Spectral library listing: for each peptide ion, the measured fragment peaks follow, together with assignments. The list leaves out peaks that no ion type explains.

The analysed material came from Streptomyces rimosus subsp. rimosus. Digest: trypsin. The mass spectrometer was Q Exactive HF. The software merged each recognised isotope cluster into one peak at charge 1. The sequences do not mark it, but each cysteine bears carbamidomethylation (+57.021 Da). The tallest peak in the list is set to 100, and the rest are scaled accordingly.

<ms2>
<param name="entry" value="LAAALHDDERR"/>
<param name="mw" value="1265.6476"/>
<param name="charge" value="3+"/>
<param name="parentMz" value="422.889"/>
<mz_values>102.056 110.072 112.088 157.134 158.093 175.119 185.129 214.119 230.636 414.190 940.460 1011.501 1064.530 1082.536 1135.559 1153.574</mz_values>
<intensity_values>8 54 11 36 13 100 20 8 9 14 15 19 12 58 8 57</intensity_values>
<ion>"immonium E" "immonium H" "immonium R-NH3" "a2" "y1-NH3" "y1" "b2" "int(AAA)" "y3++" "y6++" "y7" "y8" "y9-H2O" "y9" "y10-H2O" "y10"</ion>
</ms2>
Match probability: 0.99

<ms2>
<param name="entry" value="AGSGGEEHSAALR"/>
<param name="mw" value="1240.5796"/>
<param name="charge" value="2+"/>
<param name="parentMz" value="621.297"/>
<mz_values>101.071 102.056 110.072 129.067 145.061 158.092 175.120 184.072 187.071 198.088 202.082 216.098 239.115 244.093 255.110 267.109 271.177 288.203 312.130 318.683 330.141 331.125 359.242 430.279 441.173 456.733 459.182 499.301 517.311 570.217 636.363 654.370 697.289 725.292 765.398 783.413 812.314 883.352 894.443 912.453 954.386 969.479 1008.487 1026.499 1067.471 1095.520 1113.527 1152.543 1170.553 1241.588</mz_values>
<intensity_values>3 2 10 10 4 4 28 3 4 2 3 4 2 3 6 5 2 6 3 2 2 4 10 16 3 3 3 2 50 2 3 66 5 5 11 39 4 2 4 11 4 33 8 51 2 12 59 9 43 100</intensity_values>
<ion>"a2" "immonium E" "immonium H" "b2" "int(GS)" "y1-NH3" "y1" "int(GSG-H2O)" "int(GE)" "b3-H2O" "int(GSG)" "b3" "int(EH-CO)" "int(GGE)" "b4-H2O" "int(EH)" "y2-NH3" "y2" "b5-H2O" "y6-H2O++" "b5" "int(SGGE)" "y3" "y4" "b6-H2O" "y8++" "b6" "y5-H2O" "y5" "b7-H2O" "y6-H2O" "y6" "a8" "b8" "y7-H2O" "y7" "b9" "b10" "y8-H2O" "y8" "b11" "y9" "y10-H2O" "y10" "b12" "y11-H2O" "y11" "y12-H2O" "y12" "precursor"</ion>
</ms2>
Match probability: 0.99